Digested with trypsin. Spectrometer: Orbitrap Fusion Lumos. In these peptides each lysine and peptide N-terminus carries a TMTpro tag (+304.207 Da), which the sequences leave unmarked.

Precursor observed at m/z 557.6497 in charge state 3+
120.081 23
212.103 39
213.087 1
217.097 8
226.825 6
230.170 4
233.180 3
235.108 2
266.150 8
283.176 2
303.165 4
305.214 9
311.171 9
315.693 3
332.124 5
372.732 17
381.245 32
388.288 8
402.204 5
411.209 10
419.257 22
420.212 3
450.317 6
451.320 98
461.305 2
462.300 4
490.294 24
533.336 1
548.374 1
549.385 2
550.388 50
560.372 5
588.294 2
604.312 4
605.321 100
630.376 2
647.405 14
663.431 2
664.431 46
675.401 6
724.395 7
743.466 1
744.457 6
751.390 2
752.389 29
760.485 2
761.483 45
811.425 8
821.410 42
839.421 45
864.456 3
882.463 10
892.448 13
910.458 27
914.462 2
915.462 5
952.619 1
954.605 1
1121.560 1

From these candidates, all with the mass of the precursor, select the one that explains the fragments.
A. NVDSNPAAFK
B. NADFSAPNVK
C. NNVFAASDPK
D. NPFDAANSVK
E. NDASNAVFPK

Answer: B
Matches among the b and y ions: 2 for A, 12 for B, 3 for C, 4 for D and 5 for E.

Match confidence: very high, 99%
Fragment assignments: 120.081 -> F immonium, 212.103 -> int PN, 217.097 -> int FS-H2O, 235.108 -> int FS, 305.214 -> intact tag, 311.171 -> int PNV, 372.732 -> y4-NH3++, 381.245 -> y4++, 419.257 -> b1, 451.320 -> y1, 462.300 -> a2, 490.294 -> b2, 550.388 -> y2, 588.294 -> b3-NH3, 605.321 -> b3, 647.405 -> y3-NH3, 664.431 -> y3, 724.395 -> a4, 744.457 -> y4-NH3, 752.389 -> b4, 761.483 -> y4, 811.425 -> a5, 821.410 -> b5-H2O, 839.421 -> b5, 882.463 -> a6, 892.448 -> b6-H2O, 910.458 -> b6, 1121.560 -> b8